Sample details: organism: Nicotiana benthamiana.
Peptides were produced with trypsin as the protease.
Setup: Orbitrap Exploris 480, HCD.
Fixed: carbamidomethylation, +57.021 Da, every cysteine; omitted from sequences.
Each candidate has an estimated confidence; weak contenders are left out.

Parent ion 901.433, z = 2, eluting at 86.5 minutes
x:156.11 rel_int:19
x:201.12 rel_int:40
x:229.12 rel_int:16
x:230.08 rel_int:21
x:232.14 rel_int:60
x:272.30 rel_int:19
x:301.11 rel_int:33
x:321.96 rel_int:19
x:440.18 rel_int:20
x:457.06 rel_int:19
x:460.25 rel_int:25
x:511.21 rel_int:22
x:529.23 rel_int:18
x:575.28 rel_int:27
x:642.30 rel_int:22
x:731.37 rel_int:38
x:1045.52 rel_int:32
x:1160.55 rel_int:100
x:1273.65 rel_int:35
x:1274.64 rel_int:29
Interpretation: EVNDAIDSLNGVDLDGR
Confidence in the match: 99%
Also possible: none found
Formula: C73H120N22O31; Matched intensity: 83%; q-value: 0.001; Measured neutral mass: 1800.851 Da; Order not shown by the fragments: E1-V2, N3-A5, S8-N10, G11-V12, L14-D15, G16-R17
Assignments:
m/z 201.12: a2
m/z 229.12: b2
m/z 230.08: int ND
m/z 232.14: y2
m/z 301.11: int NDA
m/z 440.18: b4-H2O
m/z 460.25: y4
m/z 511.21: b5-H2O
m/z 529.23: b5
m/z 575.28: y5
m/z 642.30: b6
m/z 731.37: y7
m/z 1045.52: y10
m/z 1160.55: y11
m/z 1273.65: y12